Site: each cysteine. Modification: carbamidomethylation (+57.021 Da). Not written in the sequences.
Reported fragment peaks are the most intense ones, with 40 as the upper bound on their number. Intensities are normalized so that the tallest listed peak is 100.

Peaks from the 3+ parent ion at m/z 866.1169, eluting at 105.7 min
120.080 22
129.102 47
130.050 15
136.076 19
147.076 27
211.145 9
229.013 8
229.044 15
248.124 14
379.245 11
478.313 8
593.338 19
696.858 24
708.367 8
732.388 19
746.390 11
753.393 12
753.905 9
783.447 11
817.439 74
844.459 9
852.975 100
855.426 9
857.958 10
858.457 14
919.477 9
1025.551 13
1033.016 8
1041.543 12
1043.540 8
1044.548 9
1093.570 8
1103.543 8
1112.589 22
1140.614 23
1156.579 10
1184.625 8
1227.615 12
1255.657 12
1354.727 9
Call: KVIHDN(deam)FGIVEGLMTTVHAITATQ
Reliability: probable
Mods: deamidation on N6; Elemental formula: C115H186N30O36S; Calculated mass: 2595.3367 Da; Precursor error: -3.0 ppm; Matched intensity: 23%; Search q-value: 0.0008; Source protein: Glyceraldehyde-3-phosphate dehydrogenase (GAPDH, P04406); Location: 162-185; Taxon: Homo sapiens; Neutral mass: 2595.329 Da; Stretches of unproven order: K1-H4, G8-I9, V10-A22
Peak annotations: y1 at 147.076; immonium F at 120.080; b5 at 593.338; y1-17 at 130.050; y2 at 248.124; b9 at 1025.551; y11-17 at 1156.579; b2-17 at 211.145; b7 at 855.426; b17-18^2 at 919.477; b4 at 478.313; b6 at 708.367

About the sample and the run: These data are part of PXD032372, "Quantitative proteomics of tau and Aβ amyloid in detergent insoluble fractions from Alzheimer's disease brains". In terms of species, the sample is from Homo sapiens. Recorded for this sample: material: frontal cortex; clinical group: Alzheimer's disease. Digestion enzyme: Lys-N. Instrument: Orbitrap Eclipse, HCD.